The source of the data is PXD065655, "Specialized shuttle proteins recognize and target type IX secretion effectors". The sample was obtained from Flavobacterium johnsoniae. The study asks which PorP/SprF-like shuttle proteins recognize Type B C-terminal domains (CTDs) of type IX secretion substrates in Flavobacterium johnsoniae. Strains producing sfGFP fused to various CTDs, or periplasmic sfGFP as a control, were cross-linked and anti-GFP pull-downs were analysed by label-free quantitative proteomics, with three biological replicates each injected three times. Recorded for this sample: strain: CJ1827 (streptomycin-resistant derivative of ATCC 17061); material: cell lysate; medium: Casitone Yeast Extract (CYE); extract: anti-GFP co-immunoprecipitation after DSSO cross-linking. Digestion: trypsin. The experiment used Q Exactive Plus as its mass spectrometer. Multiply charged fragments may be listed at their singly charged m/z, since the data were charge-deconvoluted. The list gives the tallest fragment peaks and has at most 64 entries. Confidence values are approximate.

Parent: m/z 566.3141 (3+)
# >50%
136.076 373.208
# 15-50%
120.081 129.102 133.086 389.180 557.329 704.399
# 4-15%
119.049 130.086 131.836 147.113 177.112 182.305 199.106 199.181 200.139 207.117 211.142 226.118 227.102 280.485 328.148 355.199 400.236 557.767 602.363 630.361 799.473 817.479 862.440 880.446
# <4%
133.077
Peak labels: 120.081: imm F | 129.102: y1-H2O | 130.086: y1-NH3 | 136.076: imm Y | 147.113: y1 | 199.106: int PE-CO | 211.142: int IP | 226.118: int PAG | 227.102: int PE | 355.199: y3-H2O | 373.208: y3 | 389.180: int PAGY | 400.236: y7-H2O++ | 557.329: y5 | 602.363: a6 | 630.361: b6 | 704.399: y6 | 799.473: y7-H2O | 817.479: y7 | 862.440: b8-H2O
Candidates, best first:
#1 KIPAGYYSLFAIPEK 0.90
Mods: none
Theoretical neutral mass: 1695.9236 Da
Mass error: -1.8 ppm
Bonds covered: 6 of 14
Source protein: DUF2911 domain-containing protein (Fjoh_4199, A5FC63)
Protein's organism: Flavobacterium johnsoniae
Measured neutral mass: 1695.920 Da
Stretches of unproven order: K1-Y6, Y7-S8, A11-I12, P13-E14